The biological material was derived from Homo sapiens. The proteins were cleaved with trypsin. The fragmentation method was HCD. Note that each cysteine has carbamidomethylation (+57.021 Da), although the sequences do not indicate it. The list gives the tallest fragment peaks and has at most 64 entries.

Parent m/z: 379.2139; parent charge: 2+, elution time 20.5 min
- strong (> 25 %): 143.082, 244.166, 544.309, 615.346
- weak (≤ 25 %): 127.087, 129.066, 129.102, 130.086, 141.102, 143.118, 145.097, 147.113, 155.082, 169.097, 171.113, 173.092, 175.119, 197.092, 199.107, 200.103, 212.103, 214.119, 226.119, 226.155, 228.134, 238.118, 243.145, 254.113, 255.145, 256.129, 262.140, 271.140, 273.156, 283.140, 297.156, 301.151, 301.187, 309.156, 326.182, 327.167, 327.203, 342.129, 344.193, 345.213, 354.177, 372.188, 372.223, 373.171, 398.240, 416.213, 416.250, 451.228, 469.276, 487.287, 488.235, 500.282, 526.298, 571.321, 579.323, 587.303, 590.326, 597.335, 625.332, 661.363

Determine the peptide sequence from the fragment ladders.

Precursor at m/z 379.2139 and 2+, hence neutral mass 756.413 Da.

y series, C-terminal residue first, counted from water plus a proton (19.018):
y1 147.113: +128.095 = K
y2 244.166: +97.053 = P
y3 345.213: +101.047 = T
y4 416.250: +71.037 = A
y5 487.287: +71.037 = A
y6 544.309: +57.022 = G
y7 615.346: +71.037 = A
What is left from the last y ion to MH+: 142.07 = a gap consistent with A + A

From the N-terminus, the b series, with one proton (1.007) as its origin:
b? 143.082: +142.075 = a gap consistent with A + A
b? 214.119: +71.037 = A
b? 271.140: +57.021 = G

Sequence with mass gaps: <gap 142.075>AGAATPK.

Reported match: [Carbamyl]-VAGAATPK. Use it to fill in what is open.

142.075 Da is [Carbamyl]-V, whose residues add up to 142.074.
The whole peptide comes to 756.413 Da, against 756.413 measured.

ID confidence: 99%
Fragment annotation: 129.066 internal AG; 129.102 y1-H2O; 130.086 y1-NH3; 143.082 b1; 145.097 internal AT-CO; 147.113 y1; 155.082 internal AT-H2O; 171.113 internal TP-CO; 173.092 internal AT; 199.107 internal TP; 200.103 internal AGA; 214.119 b2; 226.155 y2-H2O; 243.145 a3; 244.166 y2; 271.140 b3; 301.151 internal GAAT; 327.203 y3-H2O; 345.213 y3; 398.240 y4-H2O; 416.250 y4; 469.276 y5-H2O; 487.287 y5; 526.298 y6-H2O; 544.309 y6; 597.335 y7-H2O; 615.346 y7